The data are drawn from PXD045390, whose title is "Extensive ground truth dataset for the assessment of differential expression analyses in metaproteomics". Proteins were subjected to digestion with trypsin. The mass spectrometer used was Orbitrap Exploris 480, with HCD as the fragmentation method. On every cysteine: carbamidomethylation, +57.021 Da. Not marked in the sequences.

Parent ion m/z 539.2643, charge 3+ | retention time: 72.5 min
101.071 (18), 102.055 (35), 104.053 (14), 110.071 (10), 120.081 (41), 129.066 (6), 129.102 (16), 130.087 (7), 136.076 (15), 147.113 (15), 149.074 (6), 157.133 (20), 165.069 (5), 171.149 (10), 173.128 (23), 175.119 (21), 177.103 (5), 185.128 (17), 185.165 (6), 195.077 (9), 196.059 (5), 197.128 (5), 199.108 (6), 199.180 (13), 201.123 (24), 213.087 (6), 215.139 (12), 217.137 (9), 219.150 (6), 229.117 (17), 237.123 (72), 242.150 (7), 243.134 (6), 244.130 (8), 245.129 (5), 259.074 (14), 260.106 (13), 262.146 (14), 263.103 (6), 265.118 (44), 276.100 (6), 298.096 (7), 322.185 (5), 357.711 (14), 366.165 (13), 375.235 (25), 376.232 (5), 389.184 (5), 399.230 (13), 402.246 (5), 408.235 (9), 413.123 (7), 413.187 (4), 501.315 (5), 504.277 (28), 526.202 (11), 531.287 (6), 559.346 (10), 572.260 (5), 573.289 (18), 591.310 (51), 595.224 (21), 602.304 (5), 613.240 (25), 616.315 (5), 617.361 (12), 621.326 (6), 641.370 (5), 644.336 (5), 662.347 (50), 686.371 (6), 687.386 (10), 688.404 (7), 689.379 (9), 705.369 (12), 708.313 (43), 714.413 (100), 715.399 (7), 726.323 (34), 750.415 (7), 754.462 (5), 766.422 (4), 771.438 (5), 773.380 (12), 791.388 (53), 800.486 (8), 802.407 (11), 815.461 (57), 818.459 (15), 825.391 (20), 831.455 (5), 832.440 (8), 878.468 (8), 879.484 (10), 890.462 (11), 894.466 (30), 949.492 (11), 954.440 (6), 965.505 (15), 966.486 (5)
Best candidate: CHDLSIVEASELSR (very high)
PTMs: only the fixed ones
Monoisotopic mass: 1614.7672 Da
Error: +2.4 ppm
Bonds covered: 11 of 13
Neutral mass: 1614.771 Da
Annotation: {"791.388": "y7", "591.310": "y5", "662.347": "y6", "708.313": "b6-H2O", "102.055": "imm E", "726.323": "b6", "504.277": "y4", "375.235": "y3", "613.240": "b5", "595.224": "b5-H2O", "175.119": "y1", "825.391": "b7", "773.380": "y7-H2O", "890.462": "y8", "526.202": "b4", "110.071": "imm H", "244.130": "y4-NH3^2", "298.096": "b2", "413.123": "b3", "954.440": "b8", "644.336": "y6-H2O"}